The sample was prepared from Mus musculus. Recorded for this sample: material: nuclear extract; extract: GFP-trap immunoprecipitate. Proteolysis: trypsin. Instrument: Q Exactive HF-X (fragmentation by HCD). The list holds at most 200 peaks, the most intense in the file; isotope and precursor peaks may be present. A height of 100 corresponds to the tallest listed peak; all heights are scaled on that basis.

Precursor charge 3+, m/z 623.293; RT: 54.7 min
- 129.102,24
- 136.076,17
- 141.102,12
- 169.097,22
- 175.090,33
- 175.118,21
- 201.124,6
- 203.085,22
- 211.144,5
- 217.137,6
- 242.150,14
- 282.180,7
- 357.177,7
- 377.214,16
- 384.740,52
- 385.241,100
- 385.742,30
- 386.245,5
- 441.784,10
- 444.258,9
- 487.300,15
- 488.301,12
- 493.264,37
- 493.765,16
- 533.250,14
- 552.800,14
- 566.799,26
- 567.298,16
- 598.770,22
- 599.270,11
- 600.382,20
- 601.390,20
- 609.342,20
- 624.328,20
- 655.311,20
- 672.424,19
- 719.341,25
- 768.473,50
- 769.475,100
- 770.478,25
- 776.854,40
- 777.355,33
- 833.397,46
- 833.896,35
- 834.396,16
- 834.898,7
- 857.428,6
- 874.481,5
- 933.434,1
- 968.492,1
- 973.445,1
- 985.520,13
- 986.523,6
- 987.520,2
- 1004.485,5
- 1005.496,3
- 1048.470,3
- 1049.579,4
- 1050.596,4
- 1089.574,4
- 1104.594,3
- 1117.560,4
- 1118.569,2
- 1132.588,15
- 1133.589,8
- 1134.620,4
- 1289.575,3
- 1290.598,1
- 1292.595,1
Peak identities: 175.118 [y1+], 377.214 [y3+], 533.250 [y10++], 598.770 [y11++], 655.311 [y12++], 719.341 [y13++], 776.854 [y14++], 833.397 [y15++], 203.085 [b2+], 1048.470 [b10+], 1292.595 [y12-NH3+], 175.090 [a2+], 357.177 [internal LDQ], 599.270 [y11++ iso1], 777.355 [y14++ iso1], 833.896 [y15++ iso1], 834.396 [y15++ iso2], 834.898 [y15++ iso3]
Putative peptide: AMLDQLMGTSRDGDTTR
Assignment confidence: 99%
PTMs: none
Formula: C73H126N24O29S2
Calculated monoisotopic mass: 1866.8564 Da
Cleavages seen: 9 of 16
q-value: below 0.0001
Protein: Putative RNA-binding protein Luc7-like 2 (Luc7l2, Q7TNC4)
Protein positions: 9-25
Organism: Mus musculus
Measured neutral mass: 1866.857 Da
Residues the ladder does not order: A1-M2, G8-S10, R11-D14